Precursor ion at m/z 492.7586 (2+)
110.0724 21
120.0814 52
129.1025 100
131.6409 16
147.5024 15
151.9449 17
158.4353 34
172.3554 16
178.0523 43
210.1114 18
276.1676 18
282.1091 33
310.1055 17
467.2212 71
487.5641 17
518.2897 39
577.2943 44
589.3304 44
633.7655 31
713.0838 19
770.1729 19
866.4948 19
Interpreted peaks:
y2	276.1676
y4	518.2897
y5	589.3304
b5	467.2212
Peptide call: [-17.0265]-QGLNAELTR (90%)
Modifications: cyclisation to pyroglutamate on the N-terminus
Calculated monoisotopic mass: 983.5036 Da
Intensity explained: 25%
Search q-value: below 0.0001
Taxon: Escherichia coli
Measured neutral mass: 983.503 Da
Order not shown by the fragments: Q1-N4, E6-L7, T8-R9

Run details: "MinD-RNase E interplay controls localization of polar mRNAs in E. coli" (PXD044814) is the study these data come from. The sample was taken from Escherichia coli. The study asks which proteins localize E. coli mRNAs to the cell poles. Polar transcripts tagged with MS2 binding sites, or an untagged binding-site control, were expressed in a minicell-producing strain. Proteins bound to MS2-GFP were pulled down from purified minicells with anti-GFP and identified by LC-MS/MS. The sample: strain: chi1488 (minicell-producing); material: minicells (cell poles); extract: anti-GFP pull-down of MS2-GFP-bound RNA, on-bead tryptic digest. Enzymatic digestion was performed using trypsin. Acquisition was done on Q Exactive Plus. Charge deconvolution was applied to those fragments whose charge was readable.